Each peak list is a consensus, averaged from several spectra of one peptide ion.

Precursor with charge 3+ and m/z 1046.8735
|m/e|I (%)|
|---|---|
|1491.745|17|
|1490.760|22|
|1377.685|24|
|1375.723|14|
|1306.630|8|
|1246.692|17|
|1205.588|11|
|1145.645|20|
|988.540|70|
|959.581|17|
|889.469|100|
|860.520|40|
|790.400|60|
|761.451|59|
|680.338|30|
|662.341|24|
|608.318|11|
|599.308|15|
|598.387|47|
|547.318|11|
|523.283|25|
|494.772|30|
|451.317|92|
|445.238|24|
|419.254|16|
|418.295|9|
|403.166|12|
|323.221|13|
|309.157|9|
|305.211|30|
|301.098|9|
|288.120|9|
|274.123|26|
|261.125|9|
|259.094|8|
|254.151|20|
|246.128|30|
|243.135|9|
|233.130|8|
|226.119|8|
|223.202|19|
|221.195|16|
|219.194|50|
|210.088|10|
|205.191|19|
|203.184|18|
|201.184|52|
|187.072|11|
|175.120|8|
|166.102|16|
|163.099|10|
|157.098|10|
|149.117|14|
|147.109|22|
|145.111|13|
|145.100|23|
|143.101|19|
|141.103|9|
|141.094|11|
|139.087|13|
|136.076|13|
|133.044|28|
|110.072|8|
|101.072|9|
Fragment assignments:
451.317  y1 +K[iTRAQ8plex]
598.387  y2 +F
761.451  y3 +Y
860.520  y4 +V
959.581  y5 +V
1145.645  y7 +GE
1246.692  y8 +T
1375.723  y9 +E
419.254  b1 +[iTRAQ8plex]-N
547.318  b2 +Q
662.341  b3 +D
790.400  b5 +GA
889.469  b6 +V
988.540  b7 +V
1205.588  b9 +GC[Carbamidomethyl]
1306.630  b10 +T
1377.685  b11 +A
1490.760  b12 +L
157.098  internal VG
187.072  internal GE
243.135  internal IE
246.128  internal LC[Carbamidomethyl]-CO
274.123  internal LC[Carbamidomethyl]
288.120  internal ETG
403.166  internal C[Carbamidomethyl]IE
101.072  imm. Q
133.044  imm. C(cam)
136.076  imm. Y
305.211  intact tag
1491.745  b12 M+1
Assignment: [iTRAQ8plex]-NQDGAVVGC[Carbamidomethyl]TALC[Carbamidomethyl]IETGEVVYFK[iTRAQ8plex] [confident, 99%]
Modifications: an iTRAQ 8-plex tag on the N-terminus, carbamidomethylation on C9, carbamidomethylation on C13 and an iTRAQ 8-plex tag on K23
Elemental formula: C123[13C]14H220N34[15N]2O43S2
Intensity explained: 59%
Backbone bonds with an ion: 18 of 22

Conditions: Taxonomy: Escherichia coli. The peptide ions were fragmented by HCD.